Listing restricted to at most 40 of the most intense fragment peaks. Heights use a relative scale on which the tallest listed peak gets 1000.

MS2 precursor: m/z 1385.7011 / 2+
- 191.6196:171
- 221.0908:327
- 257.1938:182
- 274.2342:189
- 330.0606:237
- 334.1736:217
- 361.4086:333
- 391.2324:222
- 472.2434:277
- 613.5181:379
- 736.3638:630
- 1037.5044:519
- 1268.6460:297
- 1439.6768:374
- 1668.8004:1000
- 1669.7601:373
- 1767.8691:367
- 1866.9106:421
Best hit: GYLVSGDLVVVTQGDVMSTIGSTNTTR
Match confidence: strong, 90%
Other candidates: none close
Modifications: none
Formula: C117H196N32O43S
Precursor error: +0.8 ppm
Intensity explained: 59%
Order not fixed by the main ion series: G1-Y2, V4-V9, T12-Q13, G14-M17, S18-I20, G21-R27
Identified fragments:
m/z 221.0908: b2
m/z 334.1736: b3
m/z 736.3638: y7
m/z 1037.5044: y10
m/z 1439.6768: y14
m/z 1668.8004: y16
m/z 1767.8691: y17
m/z 1866.9106: y18

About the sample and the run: Cleavage enzyme: trypsin.